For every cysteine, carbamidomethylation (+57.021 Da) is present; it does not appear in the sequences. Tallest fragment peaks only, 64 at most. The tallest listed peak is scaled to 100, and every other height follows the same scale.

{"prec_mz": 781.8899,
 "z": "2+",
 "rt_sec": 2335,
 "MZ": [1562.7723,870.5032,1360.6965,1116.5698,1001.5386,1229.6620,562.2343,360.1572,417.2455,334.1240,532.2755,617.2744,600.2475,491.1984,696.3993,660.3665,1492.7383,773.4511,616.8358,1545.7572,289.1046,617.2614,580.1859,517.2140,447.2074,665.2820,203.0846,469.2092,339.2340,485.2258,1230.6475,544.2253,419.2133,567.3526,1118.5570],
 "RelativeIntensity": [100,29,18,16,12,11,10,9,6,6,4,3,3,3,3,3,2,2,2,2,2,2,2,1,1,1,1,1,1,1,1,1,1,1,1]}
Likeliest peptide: AMMLDMPLKDIER (confidence 0.99)
Calculated mass: 1561.7666 Da
Precursor mass error: -0.9 ppm
Matched intensity: 90%
Backbone bonds with an ion: 9 of 12
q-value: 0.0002
From protein: DNA-directed RNA polymerase subunit beta' (rpoC, Q9AAU1)
Protein positions: 126-138
Taxon: Caulobacter vibrioides
Observed mass: 1561.765 Da
Termini: one end was not made by the enzyme
Fragment annotation:
ion	m/z
b2	203.08
b3	334.12
int(MLD)	360.16
y3	417.25
a4	419.21
b4	447.21
int(MMLD)	491.20
y4	532.28
b5-18	544.23
b5	562.23
int(PLKDI)	567.35
y5	660.37
y6	773.45
y7	870.50
y8	1001.54
y9	1116.57
y10	1229.66
y11	1360.70
precursor	1562.77

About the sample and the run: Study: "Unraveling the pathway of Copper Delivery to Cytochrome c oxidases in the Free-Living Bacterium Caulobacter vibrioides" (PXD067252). The sample is from Caulobacter vibrioides NA1000. Sample details: strain: NA1000; material: whole cells. Protease: trypsin. The instrument was timsTOF Pro.